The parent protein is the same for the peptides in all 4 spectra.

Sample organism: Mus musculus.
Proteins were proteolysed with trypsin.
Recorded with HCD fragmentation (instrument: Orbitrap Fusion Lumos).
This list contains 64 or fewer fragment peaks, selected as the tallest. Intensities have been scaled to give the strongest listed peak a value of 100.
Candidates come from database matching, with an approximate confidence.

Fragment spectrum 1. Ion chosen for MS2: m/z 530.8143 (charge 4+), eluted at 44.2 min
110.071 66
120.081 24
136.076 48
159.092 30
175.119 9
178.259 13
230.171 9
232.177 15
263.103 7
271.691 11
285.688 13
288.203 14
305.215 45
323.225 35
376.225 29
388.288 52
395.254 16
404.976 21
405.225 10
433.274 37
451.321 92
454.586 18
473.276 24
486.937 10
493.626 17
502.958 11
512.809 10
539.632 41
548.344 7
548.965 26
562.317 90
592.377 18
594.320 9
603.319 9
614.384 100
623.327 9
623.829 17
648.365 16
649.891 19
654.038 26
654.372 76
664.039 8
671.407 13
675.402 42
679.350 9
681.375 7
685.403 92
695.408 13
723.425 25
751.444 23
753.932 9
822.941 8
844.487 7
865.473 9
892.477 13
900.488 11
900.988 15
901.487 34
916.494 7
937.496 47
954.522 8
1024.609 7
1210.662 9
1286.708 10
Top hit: [+304.2071]-QEIFDK[+304.2071]HYK[+304.2071]
How sure: 0.99
Assigned peaks: immonium H at 110.071, immonium F at 120.081, immonium Y at 136.076, int FD at 263.103, intact tag at 305.215, y3²⁺ at 376.225, y4³⁺ at 395.254, b1 at 433.274, y1 at 451.321, b7³⁺ at 502.958, b2 at 562.317, y4²⁺ at 592.377, y2 at 614.384, y5²⁺ at 649.891, b3 at 675.402, b6²⁺ at 685.403, int FDK[+304.2071] at 695.408, y6²⁺ at 723.425, y3 at 751.444, b7²⁺ at 753.932, y8²⁺ at 844.487, b5 at 937.496

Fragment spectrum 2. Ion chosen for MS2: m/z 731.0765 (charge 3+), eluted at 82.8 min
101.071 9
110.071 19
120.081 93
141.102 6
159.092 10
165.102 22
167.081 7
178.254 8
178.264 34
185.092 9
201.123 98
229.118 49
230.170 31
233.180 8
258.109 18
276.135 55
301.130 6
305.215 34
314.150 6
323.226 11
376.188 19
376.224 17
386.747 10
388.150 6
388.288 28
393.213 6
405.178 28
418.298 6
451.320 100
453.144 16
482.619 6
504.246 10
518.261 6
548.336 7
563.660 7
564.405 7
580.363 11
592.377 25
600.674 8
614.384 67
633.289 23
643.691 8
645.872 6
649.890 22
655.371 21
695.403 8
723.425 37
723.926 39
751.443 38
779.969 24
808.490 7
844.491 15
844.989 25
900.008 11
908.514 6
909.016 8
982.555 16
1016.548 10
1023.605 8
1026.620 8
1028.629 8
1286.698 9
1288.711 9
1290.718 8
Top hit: DIFQEIFDK[+304.2071]HYK[+304.2071]
How sure: 0.99
Assigned peaks: immonium Q at 101.071, immonium H at 110.071, immonium F at 120.081, a2 at 201.123, b2 at 229.118, int QE at 258.109, int FQ at 276.135, int HY at 301.130, intact tag at 305.215, b3 at 376.188, y3²⁺ at 376.224, int FQE at 405.178, y1 at 451.320, b4 at 504.246, int IFQE at 518.261, int DK[+304.2071] at 548.336, y4²⁺ at 592.377, y2 at 614.384, b5 at 633.289, y5²⁺ at 649.890, int FDK[+304.2071] at 695.403, y6²⁺ at 723.425, y6²⁺ isotope at 723.926, y3 at 751.443, y7²⁺ at 779.969, int IFDK[+304.2071] at 808.490, y8²⁺ at 844.491, y8²⁺ isotope at 844.989, y9-NH3²⁺ at 900.008, y9²⁺ at 908.514, y9²⁺ isotope at 909.016

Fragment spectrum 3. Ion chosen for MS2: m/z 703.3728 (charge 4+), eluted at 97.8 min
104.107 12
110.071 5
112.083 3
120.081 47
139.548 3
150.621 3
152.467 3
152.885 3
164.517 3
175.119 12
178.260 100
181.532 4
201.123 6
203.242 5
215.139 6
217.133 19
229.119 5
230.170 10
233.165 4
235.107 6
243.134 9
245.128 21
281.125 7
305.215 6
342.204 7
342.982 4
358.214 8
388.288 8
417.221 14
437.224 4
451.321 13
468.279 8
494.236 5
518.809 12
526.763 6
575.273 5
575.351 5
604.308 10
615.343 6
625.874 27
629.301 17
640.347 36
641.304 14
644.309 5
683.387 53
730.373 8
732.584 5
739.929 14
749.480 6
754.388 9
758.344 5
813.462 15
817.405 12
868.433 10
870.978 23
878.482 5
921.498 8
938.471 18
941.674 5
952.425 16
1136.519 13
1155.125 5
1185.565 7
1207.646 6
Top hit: LNEHFLNTTDFLDTIK[+304.2071]SNLDR
How sure: 0.99
Assigned peaks: immonium H at 110.071, immonium F at 120.081, y1 at 175.119, intact tag at 305.215, b4 at 494.236, y6²⁺ at 518.809, b9-H2O²⁺ at 526.763, y7²⁺ at 575.351, y5 at 604.308, y8²⁺ at 625.874, b5 at 641.304, y9²⁺ at 683.387, y10²⁺ at 739.929, b6 at 754.388, y11²⁺ at 813.462, b7 at 868.433, y12²⁺ at 870.978, y13²⁺ at 921.498, b10 at 1185.565

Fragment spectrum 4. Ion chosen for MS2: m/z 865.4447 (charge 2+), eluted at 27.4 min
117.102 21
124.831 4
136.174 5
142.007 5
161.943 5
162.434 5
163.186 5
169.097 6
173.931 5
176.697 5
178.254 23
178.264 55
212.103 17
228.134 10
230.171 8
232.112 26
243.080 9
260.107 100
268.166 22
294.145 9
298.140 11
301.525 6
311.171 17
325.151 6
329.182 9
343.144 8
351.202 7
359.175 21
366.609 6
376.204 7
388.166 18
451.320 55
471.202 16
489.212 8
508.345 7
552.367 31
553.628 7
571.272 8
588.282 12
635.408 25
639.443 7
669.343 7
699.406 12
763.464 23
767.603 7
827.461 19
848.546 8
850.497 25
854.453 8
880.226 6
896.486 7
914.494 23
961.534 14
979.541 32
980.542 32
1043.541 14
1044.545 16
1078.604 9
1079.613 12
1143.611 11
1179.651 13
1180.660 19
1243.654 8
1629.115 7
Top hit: VC[+57.0215]VQTVESGAM[+15.9949]TK[+304.2071]
How sure: 0.99
Assigned peaks: a2 at 232.112, b2 at 260.107, int VQT-H2O at 311.171, int VQT at 329.182, b3 at 359.175, int C[+57.0215]VQ at 388.166, y1 at 451.320, int C[+57.0215]VQT at 489.212, y2 at 552.367, b5 at 588.282, y3-CH4SO at 635.408, b6-H2O at 669.343, y3 at 699.406, y5-CH4SO at 763.464, y5 at 827.461, y6-CH4SO at 850.497, y6-H2O at 896.486, y6 at 914.494, y7-CH4SO at 979.541, y7-CH4SO isotope at 980.542, y7 at 1043.541, y7 isotope at 1044.545, y8-CH4SO at 1078.604, y8-CH4SO isotope at 1079.613, y9-CH4SO at 1179.651, y9-CH4SO isotope at 1180.660, y9 at 1243.654

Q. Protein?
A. Isocitrate dehydrogenase [NADP], mitochondrial (Idh2, P54071).

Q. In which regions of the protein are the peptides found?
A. DIFQEIFDKHYK (264-275), QEIFDKHYK (267-275), VCVQTVESGAMTK (401-413), LNEHFLNTTDFLDTIKSNLDR (427-447).

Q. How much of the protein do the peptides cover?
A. 46 of the 452 residues, or 10%.